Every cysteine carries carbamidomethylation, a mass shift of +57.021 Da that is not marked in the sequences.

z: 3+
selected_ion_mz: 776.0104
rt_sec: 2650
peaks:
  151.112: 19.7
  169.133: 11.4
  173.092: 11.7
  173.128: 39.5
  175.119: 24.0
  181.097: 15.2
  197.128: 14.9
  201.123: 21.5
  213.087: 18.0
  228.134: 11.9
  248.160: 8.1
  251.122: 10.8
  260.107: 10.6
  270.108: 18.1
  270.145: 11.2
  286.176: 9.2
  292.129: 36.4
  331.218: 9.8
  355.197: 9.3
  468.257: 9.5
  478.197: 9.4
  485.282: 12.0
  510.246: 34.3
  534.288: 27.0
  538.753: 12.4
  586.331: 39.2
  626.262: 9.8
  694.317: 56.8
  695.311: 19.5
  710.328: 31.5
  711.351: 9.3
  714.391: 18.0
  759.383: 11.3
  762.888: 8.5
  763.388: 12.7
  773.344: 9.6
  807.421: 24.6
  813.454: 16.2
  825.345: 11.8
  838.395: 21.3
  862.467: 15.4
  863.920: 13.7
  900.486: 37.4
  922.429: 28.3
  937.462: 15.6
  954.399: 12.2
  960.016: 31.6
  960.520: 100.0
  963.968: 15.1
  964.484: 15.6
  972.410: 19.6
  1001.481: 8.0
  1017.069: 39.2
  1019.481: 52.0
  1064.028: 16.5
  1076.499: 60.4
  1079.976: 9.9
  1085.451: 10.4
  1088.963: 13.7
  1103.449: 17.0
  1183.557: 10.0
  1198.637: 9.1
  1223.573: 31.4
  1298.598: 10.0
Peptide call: FGGDTPYSFMFGPDICGTQTK
Assignment confidence: 0.99
Competing matches: -
Mods: only the fixed ones; Chemical formula: C104H148N24O33S2; Calculated monoisotopic mass: 2325.0082 Da; Explained intensity: 32%; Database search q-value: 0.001; Neutral mass: 2325.009 Da; Residues whose order the peaks leave open: F1-T5, P6-S8, D14-I15, G17-Q19, T20-K21
Peak assignments: y2 (248.160) | internal GPD (270.108) | b5 (478.197) | y9^2+ (510.246) | y5 (534.288) | y10^2+ (538.753) | internal PYSFM (626.262) | y6 (694.317) | b8 (825.345) | y8 (922.429) | b9-18 (954.399) | b9 (972.410) | y9-18 (1001.481) | y9 (1019.481) | y10 (1076.499) | b10 (1103.449) | y11 (1223.573)

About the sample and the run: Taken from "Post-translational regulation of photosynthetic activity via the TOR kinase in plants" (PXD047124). Organism of origin: Nicotiana benthamiana. enzyme=trypsin. MS instrument: Q Exactive | fragmentation: HCD.